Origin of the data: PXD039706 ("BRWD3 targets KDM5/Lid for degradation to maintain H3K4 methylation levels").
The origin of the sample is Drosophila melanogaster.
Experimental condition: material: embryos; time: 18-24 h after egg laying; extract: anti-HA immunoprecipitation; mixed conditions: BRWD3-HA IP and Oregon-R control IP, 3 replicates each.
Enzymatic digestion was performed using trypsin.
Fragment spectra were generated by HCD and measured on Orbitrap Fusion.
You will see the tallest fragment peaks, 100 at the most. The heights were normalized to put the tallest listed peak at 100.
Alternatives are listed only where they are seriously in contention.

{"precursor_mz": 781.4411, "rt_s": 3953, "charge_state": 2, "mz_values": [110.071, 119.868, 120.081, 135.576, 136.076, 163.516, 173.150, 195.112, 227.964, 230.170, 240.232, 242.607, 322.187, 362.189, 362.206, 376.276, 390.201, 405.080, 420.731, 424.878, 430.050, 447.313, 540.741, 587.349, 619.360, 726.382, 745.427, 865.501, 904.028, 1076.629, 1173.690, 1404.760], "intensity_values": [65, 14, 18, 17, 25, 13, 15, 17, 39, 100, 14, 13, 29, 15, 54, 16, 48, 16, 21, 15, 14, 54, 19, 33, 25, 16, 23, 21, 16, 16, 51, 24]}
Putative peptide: [TMT6plex]-C[Carbamidomethyl]PPLFVGDAK[TMT6plex]
Chance of being right: 0.98
Chemical formula: C66[13C]8H118N14[15N]2O18S | Calculated monoisotopic mass: 1560.8740 Da | Error: -4.1 ppm | Share of listed intensity explained: 38% | Bonds covered: 5 of 9 | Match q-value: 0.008 | Protein: Dumpy, isoform Q (dpy, M9PB30) | Species: Drosophila melanogaster | Order not fixed by the main ion series: P2-L4, F5-V6, G7-D8
Identified fragments: {"120.081": "Imm-F", "230.170": "whole tag", "362.206": "a1", "376.276": "y1", "390.201": "b1", "447.313": "y2", "619.360": "y4", "865.501": "y6"}